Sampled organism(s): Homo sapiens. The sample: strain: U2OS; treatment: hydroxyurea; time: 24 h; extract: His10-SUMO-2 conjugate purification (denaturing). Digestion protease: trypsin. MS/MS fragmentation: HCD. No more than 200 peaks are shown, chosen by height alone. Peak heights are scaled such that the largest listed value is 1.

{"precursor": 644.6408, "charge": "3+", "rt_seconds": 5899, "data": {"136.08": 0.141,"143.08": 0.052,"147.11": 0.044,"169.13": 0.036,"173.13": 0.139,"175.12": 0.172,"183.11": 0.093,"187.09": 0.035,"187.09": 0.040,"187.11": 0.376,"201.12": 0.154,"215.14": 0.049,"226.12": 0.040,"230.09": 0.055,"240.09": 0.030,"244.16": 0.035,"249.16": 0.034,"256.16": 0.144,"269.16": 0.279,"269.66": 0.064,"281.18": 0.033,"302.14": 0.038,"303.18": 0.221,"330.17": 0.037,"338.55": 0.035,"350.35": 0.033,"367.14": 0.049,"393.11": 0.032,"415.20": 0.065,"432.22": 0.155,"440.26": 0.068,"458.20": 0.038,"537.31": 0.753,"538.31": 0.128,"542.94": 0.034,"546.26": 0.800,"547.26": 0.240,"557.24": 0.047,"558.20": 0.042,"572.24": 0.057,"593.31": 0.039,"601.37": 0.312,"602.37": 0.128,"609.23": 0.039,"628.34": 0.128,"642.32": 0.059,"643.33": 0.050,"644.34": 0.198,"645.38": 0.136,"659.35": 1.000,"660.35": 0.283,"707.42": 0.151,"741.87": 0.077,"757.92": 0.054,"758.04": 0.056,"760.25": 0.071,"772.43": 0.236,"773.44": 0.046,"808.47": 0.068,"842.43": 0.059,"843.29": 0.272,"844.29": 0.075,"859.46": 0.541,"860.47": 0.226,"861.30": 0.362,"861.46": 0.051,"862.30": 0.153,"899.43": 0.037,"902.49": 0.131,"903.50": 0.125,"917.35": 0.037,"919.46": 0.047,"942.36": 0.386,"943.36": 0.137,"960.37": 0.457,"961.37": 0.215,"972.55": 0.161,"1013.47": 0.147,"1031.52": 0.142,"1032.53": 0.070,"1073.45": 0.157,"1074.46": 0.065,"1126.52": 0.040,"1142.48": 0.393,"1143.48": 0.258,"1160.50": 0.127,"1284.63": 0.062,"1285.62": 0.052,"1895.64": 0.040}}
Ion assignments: y(5) (659.35), y(4) (546.26), y(7) (859.46), b(8) (960.37), b(10)-H2O (1142.48), b(8)-H2O (942.36), b(7) (861.30), y(5) M+1 (660.35), b(7)-H2O (843.29), b(10)-H2O M+1 (1143.48), y(4) M+1 (547.26), y(6) (772.43), y(7) M+1 (860.47), y(2) (303.18), b(8) M+1 (961.37), y(1) (175.12), y(8) (972.55), b(9) (1073.45), y(3) (432.22), int. TV (201.12), b(7) M+1 (862.30), int. TV-CO (173.13), b(8)-H2O M+1 (943.36), int. TV-H2O (183.11), b(6) (760.25), b(9) M+1 (1074.46), y(5)-NH3 (642.32), y(7)-NH3 (842.43), y(5)-NH3 M+1 (643.33), y(6) M+1 (773.44), b(4) (558.20), y(5)(2+) (330.17)
Leading candidate: (+43.01)-DDFHSDTVLSILNEQR
Posterior probability: 0.99
Mods: carbamylation on the N-terminus | Formula: C81H126N24O31 | Calculated mass: 1930.9021 Da | Precursor mass error: -0.8 ppm | Matched intensity: 58% | Bond coverage: 11 of 15 | From protein: Zinc finger and BTB domain-containing protein 38 (ZBTB38, Q8NAP3) | Location: 12-27 | Observed mass: 1930.901 Da | Order taken from the database: D1-H4, S5-D6